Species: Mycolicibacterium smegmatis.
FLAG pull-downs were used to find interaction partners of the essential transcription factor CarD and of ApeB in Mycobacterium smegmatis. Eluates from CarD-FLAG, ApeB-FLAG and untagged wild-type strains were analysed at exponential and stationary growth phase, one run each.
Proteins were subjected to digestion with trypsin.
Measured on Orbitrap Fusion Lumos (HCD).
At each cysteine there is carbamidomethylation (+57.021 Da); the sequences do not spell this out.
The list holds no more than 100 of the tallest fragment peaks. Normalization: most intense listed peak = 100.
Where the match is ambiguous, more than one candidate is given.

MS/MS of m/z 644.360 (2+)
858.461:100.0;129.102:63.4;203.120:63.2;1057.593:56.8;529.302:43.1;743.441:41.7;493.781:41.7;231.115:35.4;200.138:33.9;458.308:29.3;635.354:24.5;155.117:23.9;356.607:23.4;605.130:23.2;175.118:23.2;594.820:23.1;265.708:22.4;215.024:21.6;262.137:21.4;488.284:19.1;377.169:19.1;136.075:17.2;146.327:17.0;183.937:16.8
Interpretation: VMAKDAVDLAVR, 99%
Modifications: none
Formula: C55H98N16O17S
Explained intensity: 64%
Cleavages seen: 7 of 11
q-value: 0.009
Precursor neutral mass: 1286.705 Da
Ions assigned: 175.118 [y1], 200.138 [internal AK], 203.120 [a2], 231.115 [b2], 458.308 [y4], 493.781 [y9^2+], 529.302 [y10^2+], 594.820 [y11^2+], 635.354 [p-H2O^2+], 743.441 [y7], 858.461 [y8], 1057.593 [y10]